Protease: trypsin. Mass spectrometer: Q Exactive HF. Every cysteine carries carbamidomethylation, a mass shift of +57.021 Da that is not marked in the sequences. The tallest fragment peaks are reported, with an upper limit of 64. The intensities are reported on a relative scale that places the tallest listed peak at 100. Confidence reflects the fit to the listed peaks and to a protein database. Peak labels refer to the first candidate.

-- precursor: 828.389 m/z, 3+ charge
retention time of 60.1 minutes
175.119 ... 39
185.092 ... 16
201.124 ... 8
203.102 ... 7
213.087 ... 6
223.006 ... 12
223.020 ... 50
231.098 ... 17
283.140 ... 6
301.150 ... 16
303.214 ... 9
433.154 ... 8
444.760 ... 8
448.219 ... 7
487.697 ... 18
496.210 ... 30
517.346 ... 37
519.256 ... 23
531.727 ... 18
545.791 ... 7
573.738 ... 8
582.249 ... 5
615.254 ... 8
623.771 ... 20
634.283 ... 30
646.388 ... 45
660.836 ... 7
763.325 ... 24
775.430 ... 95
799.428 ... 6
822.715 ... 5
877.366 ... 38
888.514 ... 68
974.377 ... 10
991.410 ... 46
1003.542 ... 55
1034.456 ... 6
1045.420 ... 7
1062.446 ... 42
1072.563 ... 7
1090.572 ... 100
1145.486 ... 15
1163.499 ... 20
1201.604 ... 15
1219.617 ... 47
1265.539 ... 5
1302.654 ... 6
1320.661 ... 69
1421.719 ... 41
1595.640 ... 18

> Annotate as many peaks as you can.
1090.572 [y9] | 775.430 [y6] | 1320.661 [y11] | 888.514 [y7] | 1003.542 [y8] | 1219.617 [y10] | 991.410 [b9] | 646.388 [y5] | 1062.446 [b10] | 1421.719 [y12] | 175.119 [y1] | 877.366 [b8] | 517.346 [y4] | 634.283 [b6] | 496.210 [b9++] | 763.325 [b7] | 519.256 [b5] | 1163.499 [b11] | 623.771 [b12-H2O++] | 531.727 [b10++] | 1595.640 [b15] | 487.697 [b9-NH3++] | 231.098 [internal TE] | 185.092 [internal TT-H2O] | 301.150 [b3] | 1145.486 [b11-H2O] | 1201.604 [y10-H2O] | 974.377 [b9-NH3] | 303.214 [y2] | 444.760 [y7++] | 573.738 [b11-NH3++] | 433.154 [internal TESD] | 203.102 [internal TT] | 545.791 [y9++] | 660.836 [y11++] | 448.219 [b4] | 1045.420 [b10-NH3] | 1072.563 [y9-H2O] | 283.140 [b3-H2O] | 1302.654 [y11-H2O] | 213.087 [internal TE-H2O] | 1034.456 [a10] | 582.249 [b11++] | 822.715 [precursor-NH3+++]

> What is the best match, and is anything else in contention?
KGDFADENNATTESDIEETLKR (99%)